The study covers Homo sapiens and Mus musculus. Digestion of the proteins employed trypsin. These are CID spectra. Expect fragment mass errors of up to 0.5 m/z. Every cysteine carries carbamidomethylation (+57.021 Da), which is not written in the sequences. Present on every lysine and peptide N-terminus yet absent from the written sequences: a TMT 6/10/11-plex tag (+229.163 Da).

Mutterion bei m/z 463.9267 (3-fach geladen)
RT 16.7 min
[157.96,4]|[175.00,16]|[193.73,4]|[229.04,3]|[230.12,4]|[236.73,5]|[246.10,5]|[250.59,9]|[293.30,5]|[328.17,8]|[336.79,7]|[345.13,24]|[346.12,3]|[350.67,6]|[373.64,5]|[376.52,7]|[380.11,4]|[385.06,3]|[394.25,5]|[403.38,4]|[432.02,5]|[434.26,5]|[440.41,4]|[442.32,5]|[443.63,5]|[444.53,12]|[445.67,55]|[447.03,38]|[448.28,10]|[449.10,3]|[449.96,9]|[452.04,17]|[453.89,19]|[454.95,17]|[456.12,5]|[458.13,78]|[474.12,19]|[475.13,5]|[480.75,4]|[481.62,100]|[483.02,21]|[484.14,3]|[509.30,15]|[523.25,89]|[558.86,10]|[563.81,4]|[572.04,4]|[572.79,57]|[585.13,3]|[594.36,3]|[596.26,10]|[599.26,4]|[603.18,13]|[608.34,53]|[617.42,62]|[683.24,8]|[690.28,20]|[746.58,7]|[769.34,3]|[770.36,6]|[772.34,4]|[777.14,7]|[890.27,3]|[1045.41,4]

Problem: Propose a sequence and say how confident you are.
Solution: RNLSSEEVAR
Assignment confidence: 0.99

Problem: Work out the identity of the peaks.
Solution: 157.96 [y1-NH3], 175.00 [y1], 229.04 [y2-NH3], 246.10 [y2], 250.59 [b2^2+], 328.17 [y3-NH3], 345.13 [y3], 350.67 [b4^2+], 394.25 [b5^2+], 445.67 [y8^2+], 449.96 [b6-H2O^2+ or b6-NH3^2+], 458.13 [prec-H2O^3+], 474.12 [y4], 475.13 [y4 iso1], 523.25 [b7^2+], 572.79 [b8^2+], 596.26 [b3-NH3], 599.26 [b9-H2O^2+], 603.18 [y5], 608.34 [b9^2+], 683.24 [b4-NH3], 690.28 [y6], 769.34 [b5-H2O], 770.36 [b5-NH3], 890.27 [y8], 1045.41 [b7]

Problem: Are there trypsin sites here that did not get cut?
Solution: 1 altogether: after R1.

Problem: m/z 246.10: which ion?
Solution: The peak at m/z 246.10 belongs to y2, i.e. the last 2 residues (AR), charge 1+.